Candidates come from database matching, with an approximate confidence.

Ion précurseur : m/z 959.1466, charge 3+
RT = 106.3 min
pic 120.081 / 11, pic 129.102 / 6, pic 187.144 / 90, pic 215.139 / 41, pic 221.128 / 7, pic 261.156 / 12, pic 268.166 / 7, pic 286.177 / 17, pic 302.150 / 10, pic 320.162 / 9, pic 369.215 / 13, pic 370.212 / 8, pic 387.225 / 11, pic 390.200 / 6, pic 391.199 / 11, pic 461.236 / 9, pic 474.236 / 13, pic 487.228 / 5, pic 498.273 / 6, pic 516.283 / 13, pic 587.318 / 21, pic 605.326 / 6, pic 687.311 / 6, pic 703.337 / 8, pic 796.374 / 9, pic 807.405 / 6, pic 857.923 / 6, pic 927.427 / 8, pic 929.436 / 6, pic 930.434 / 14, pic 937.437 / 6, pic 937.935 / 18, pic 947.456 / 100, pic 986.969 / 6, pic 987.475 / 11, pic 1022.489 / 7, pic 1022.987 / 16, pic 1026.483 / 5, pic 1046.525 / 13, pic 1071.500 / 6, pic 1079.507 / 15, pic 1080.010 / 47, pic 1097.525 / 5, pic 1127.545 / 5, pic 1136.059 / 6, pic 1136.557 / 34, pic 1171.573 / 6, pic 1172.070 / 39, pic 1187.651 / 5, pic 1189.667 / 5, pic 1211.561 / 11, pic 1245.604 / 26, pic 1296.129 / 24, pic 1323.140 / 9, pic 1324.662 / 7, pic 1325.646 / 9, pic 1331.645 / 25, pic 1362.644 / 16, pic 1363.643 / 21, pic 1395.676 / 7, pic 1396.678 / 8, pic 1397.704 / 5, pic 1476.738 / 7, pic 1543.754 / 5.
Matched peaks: 947.456 -> y(8); 187.144 -> a(2); 215.139 -> b(2); 587.318 -> b(6)-18; 1363.643 -> y(12) iso1; 286.177 -> b(3); 1022.987 -> y(18)^2 iso1; 1362.644 -> y(12); 1079.507 -> y(19)^2; 930.434 -> y(8)-17; 1046.525 -> y(9); 516.283 -> b(5)-18; 474.236 -> y(8)^2; 369.215 -> b(4)-18; 261.156 -> y(2); 120.081 -> imm. F; 391.199 -> ATFA internal; 387.225 -> b(4); 987.475 -> y(17)^2 iso1; 302.150 -> ATF-18 internal; 461.236 -> y(4); 320.162 -> ATF internal; 703.337 -> y(6); 370.212 -> AINA internal; 1022.489 -> y(18)^2; 268.166 -> b(3)-18; 937.437 -> y(16)^2; 1171.573 -> y(21)^2; 929.436 -> y(8)-18; 1136.059 -> y(20)^2; 390.200 -> y(3); 605.326 -> b(6); 129.102 -> y(1)-18; 986.969 -> y(17)^2; 687.311 -> PFNQAE internal; 487.228 -> PFNQ internal; 1127.545 -> y(20)-17^2
Peptide matches:
1) TLATFAINAVC(cam)THLGC(cam)VVPFNQAENK, 0.99
Modified residues: carbamidomethylation on C11 and carbamidomethylation on C16; Calculated mass: 2874.4157 Da; Mass error: +0.8 ppm; Intensity explained: 63%; Bond coverage: 16 of 25; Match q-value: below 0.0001; Order not fixed by the main ion series: T1-L2, C11-L14, G15-V17, P19-F20, N21-Q22, N25-K26

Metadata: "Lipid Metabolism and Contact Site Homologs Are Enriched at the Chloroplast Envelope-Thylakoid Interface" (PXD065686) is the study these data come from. The sample material stems from Lathyrus oleraceus. Experimental condition: material: chloroplast membrane fraction; extract: sucrose gradient membrane fraction, in-gel tryptic digest. The protease here was trypsin. For these measurements the instrument was Orbitrap Eclipse.